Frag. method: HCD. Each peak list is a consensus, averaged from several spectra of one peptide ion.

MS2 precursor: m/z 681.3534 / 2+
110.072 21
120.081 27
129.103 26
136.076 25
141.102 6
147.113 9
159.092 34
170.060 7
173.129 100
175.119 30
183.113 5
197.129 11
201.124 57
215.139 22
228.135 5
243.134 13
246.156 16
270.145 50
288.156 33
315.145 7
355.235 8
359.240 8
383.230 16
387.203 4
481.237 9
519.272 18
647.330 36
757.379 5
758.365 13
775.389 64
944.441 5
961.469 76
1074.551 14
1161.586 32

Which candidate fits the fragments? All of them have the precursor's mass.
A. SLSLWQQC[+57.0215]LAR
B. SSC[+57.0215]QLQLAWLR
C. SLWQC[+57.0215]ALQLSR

A
Matched b and y ions per candidate: 12 for A, 1 for B and 4 for C.

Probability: 0.99
Interpreted peaks: 173.129 -> a2 | 961.469 -> y7 | 775.389 -> y6 | 201.124 -> b2 | 270.145 -> b3-H2O | 647.330 -> y5 | 159.092 -> immonium W | 288.156 -> b3 | 1161.586 -> y9 | 175.119 -> y1 | 519.272 -> y4 | 383.230 -> b4-H2O | 246.156 -> y2 | 1074.551 -> y8 | 758.365 -> y6-NH3 | 481.237 -> y7(2+) | 359.240 -> y3 | 315.145 -> int WQ | 183.113 -> b2-H2O | 944.441 -> y7-NH3 | 387.203 -> int SLW